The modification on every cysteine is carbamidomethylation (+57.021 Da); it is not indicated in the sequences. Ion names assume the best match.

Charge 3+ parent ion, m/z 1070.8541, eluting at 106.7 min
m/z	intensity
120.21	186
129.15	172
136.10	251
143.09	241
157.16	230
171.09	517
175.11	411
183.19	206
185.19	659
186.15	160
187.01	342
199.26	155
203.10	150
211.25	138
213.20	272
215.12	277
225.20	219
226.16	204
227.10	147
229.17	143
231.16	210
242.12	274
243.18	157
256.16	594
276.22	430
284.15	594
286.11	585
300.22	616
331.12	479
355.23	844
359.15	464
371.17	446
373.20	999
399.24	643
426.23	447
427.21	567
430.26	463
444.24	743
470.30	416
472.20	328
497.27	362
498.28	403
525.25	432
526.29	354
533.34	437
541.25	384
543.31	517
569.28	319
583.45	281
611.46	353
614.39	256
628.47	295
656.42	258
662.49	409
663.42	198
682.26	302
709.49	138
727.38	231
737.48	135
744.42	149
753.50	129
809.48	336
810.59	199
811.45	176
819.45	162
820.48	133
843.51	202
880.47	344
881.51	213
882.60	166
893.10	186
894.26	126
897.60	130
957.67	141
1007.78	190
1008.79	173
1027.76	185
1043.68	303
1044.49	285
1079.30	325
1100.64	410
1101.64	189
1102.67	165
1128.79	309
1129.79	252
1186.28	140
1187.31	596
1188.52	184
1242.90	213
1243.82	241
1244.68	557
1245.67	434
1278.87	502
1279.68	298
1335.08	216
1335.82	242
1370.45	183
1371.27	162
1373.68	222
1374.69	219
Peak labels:
- b4, 373.20
- b4-H2O, 355.23
- y11, 1244.68
- b2, 171.09
- b6, 543.31
- y4, 533.34
- y11 M+1, 1245.67
- b6-H2O, 525.25
- y2, 276.22
- y1, 175.11
- y9, 1100.64
- y5, 662.49
- y7, 880.47
- y6, 809.48
- b5, 472.20
- y19++, 1079.30
- y20++, 1128.79
- y18++ or y8, 1043.68
- b7, 656.42
- imm(Y), 136.10
- a2, 143.09
- b8, 727.38
- y1-H2O, 157.16
- y12, 1373.68
- y12 M+1, 1374.69
- y22++, 1242.90
- y7 M+1, 881.51
- y6 M+1, 810.59
- y5 M+1, 663.42
- y9 M+1, 1101.64
- imm(F), 120.21
- y15++, 893.10
- y25++, 1370.45
- y14++, 819.45
- y3++, 203.10
- y16++, 957.67
- y21++, 1186.28
- b8-H2O, 709.49
Possible sequences: {"LGSDVALALDVAATEFYTEGSGYAFEKETR": "confident"}
Modifications: none
Molecular formula: C143H216N34O50
Matched intensity: 39%
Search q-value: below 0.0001

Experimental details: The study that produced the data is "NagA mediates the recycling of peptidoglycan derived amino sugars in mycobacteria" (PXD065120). Sample origin: Mycolicibacterium smegmatis. Conditions of this sample: material: whole cells; medium: Middlebrook 7H9; time: mid-exponential phase (OD600 0.8); genotype: wild type. For digestion, trypsin was used. MS/MS acquired on Orbitrap Fusion. Fragment m/z values are accurate only to about 0.5.